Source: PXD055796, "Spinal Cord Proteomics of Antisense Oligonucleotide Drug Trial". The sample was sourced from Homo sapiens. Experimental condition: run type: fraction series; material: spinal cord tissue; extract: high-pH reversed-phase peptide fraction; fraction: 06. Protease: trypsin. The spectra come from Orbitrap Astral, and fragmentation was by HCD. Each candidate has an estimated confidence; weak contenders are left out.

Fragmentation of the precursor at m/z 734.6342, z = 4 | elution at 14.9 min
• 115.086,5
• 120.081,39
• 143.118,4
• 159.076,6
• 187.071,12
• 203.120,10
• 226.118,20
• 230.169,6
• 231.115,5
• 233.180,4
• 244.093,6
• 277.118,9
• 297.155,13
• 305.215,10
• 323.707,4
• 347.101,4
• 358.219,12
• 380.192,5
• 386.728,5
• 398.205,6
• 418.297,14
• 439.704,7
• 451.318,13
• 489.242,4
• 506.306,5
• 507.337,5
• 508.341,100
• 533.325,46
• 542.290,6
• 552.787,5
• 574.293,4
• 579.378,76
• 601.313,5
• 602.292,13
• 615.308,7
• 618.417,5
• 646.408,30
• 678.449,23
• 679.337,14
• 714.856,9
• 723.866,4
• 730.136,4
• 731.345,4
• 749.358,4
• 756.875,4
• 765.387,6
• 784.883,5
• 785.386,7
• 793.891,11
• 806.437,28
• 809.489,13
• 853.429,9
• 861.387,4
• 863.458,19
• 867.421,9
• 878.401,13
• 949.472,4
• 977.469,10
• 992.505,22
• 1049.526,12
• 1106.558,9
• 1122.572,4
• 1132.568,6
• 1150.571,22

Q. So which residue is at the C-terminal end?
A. Lysine, i.e. K.

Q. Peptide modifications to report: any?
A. Yes. Modification entry: a TMTpro tag on the N-terminus, carbamidomethylation on C4 and a TMTpro tag on K22.

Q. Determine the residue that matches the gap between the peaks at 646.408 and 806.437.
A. The spacing of 160.029 matches cysteine (C) with carbamidomethylation, whose residue mass is 160.031.

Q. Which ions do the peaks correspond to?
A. [(451.318, "y1"), (508.341, "y2"), (579.378, "y3"), (678.449, "y4"), (809.489, "y5"), (418.297, "b1"), (533.325, "b2"), (646.408, "b3"), (806.437, "b4"), (863.458, "b5"), (992.505, "b6"), (1049.526, "b7"), (1150.571, "b8"), (1132.568, "b8-H2O"), (618.417, "a3"), (1122.572, "a8"), (730.136, "precursor-H2O(4+)"), (159.076, "int(GT)"), (187.071, "int(GE)"), (203.120, "int(VM-CO)"), (226.118, "int(PQ)"), (231.115, "int(VM)"), (244.093, "int(GEG)"), (277.118, "int(FE)"), (297.155, "int(PQA)"), (347.101, "int(C(cam)GE)"), (398.205, "int(TPQA)"), (602.292, "int(PQATGF)"), (120.081, "imm. F"), (305.215, "tag ion")]

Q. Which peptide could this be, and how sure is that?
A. (tmtpro)-LDIC(cam)GEGTPQATGFFEVMVAGK(tmtpro) (prob. 99%)

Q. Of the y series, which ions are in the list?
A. y1, y2, y3, y4 and y5.

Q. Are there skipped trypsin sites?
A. No missed cleavages.

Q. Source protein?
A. Selenoprotein W (SELENOW, P63302), residues 34 to 55.